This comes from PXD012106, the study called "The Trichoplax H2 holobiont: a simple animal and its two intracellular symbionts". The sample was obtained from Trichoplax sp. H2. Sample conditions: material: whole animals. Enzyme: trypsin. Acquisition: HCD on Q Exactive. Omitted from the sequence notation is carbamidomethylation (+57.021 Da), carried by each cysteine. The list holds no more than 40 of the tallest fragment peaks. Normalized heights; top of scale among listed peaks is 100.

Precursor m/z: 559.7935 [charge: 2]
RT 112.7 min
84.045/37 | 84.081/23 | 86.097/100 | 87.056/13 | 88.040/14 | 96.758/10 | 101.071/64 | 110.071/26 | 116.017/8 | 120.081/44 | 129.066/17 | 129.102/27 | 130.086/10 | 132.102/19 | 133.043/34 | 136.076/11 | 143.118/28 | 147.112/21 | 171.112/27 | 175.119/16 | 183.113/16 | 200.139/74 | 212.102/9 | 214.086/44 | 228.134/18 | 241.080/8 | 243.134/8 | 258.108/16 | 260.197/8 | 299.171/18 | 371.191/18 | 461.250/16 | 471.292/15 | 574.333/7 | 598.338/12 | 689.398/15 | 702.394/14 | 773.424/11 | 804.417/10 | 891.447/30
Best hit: NLSDSIQSVR (probable, 90%)
Modifications: none | Mass error: -0.3 ppm | Matched intensity: 43% | Bond coverage: 4 of 9 | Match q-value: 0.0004 | Protein match: Dynein axonemal assembly factor 5 TPR repeats domain-containing protein (TRIADDRAFT_51538, B3RJP4) | Observed mass: 1117.572 Da | Residues whose order the peaks leave open: N1-L2, S5-V9
Explained peaks: imm L/I (86.097) | a2 (200.139) | imm Q (101.071) | imm Q-NH3 (84.045) | y8 (891.447) | b2 (228.134) | y1 (175.119) | y6 (689.398) | imm D (88.040) | a1 (87.056) | y7 (804.417)